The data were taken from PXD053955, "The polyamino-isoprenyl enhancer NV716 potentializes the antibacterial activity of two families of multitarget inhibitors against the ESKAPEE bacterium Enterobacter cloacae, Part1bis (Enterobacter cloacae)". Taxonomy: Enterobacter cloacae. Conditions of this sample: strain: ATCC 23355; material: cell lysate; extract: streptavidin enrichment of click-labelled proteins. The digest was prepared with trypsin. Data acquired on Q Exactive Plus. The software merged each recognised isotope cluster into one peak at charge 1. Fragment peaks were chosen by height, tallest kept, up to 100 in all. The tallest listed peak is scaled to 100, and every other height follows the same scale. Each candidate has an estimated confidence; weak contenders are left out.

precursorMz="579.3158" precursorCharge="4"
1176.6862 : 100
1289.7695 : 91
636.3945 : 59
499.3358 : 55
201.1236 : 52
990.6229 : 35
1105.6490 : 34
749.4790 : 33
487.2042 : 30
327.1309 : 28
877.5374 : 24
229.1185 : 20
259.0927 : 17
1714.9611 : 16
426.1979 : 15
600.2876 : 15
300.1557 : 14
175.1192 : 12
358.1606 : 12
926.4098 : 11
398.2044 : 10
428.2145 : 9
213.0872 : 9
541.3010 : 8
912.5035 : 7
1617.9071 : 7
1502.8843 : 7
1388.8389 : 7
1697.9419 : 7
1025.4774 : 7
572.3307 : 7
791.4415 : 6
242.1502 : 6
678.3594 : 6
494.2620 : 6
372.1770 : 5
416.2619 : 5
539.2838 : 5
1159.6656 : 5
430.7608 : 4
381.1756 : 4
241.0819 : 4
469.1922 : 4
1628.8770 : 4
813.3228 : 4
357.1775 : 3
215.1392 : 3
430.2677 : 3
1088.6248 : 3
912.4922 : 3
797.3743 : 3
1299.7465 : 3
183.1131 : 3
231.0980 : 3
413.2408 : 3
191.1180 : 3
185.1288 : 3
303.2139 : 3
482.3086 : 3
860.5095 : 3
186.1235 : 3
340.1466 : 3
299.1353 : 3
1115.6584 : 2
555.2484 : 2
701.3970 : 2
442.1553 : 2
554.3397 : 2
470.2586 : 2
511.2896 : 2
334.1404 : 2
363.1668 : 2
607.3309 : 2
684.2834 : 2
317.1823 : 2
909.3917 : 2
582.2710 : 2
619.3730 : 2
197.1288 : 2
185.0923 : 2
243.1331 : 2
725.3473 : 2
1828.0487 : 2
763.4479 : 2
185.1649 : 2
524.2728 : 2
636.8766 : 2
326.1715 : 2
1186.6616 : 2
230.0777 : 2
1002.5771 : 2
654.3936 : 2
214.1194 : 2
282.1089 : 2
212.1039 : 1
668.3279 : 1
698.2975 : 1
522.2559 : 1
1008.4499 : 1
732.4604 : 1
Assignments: y1 at 175.1192; internal PD-CO at 185.0923; internal IA at 185.1288; internal NV-CO at 186.1235; internal PV at 197.1288; a2 at 201.1236; internal PD at 213.0872; internal NV at 214.1194; internal LE-CO at 215.1392; b2 at 229.1185; internal DN at 230.0777; internal EE-CO at 231.0980; internal EE-H2O at 241.0819; internal LQ at 242.1502; internal LE at 243.1331; internal EE at 259.0927; internal IAD at 300.1557; y2 at 303.2139; internal IPD at 326.1715; internal PDN at 327.1309; b3-H2O at 340.1466; internal DLQ at 357.1775; b3 at 358.1606; internal LEE at 372.1770; internal IADL at 413.2408; internal PDNV at 426.1979; internal ADLQ at 428.2145; y7-NH3++ at 430.7608; b4-H2O at 469.1922; internal DLQI at 470.2586; y4-NH3 at 482.3086; b4 at 487.2042; y4 at 499.3358; internal PDNVI at 539.2838; y15+++ at 572.3307; b5 at 600.2876; y5-NH3 at 619.3730; y5 at 636.3945; y11-NH3++ at 636.8766; y6 at 749.4790; y7-NH3 at 860.5095; y7 at 877.5374; b8-NH3 at 909.3917; b8 at 926.4098; y8 at 990.6229; b9-NH3 at 1008.4499; b9 at 1025.4774; y9-NH3 at 1088.6248; y9 at 1105.6490; y10-NH3 at 1159.6656; y10 at 1176.6862; y11 at 1289.7695; y12 at 1388.8389; y13 at 1502.8843; y14 at 1617.9071; y15-NH3 at 1697.9419; y15 at 1714.9611; y16 at 1828.0487
Peptide: DLEEIPDNVIADLQIHPVKR
Conf.: 99%
Runners-up: none
PTMs: none
Formula: C102H168N28O33
Theoretical neutral mass: 2313.2329 Da
Error: +0.5 ppm
Matched intensity: 87%
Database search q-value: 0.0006
Measured neutral mass: 2313.234 Da
Residues whose order the peaks leave open: D1-L2, P17-V18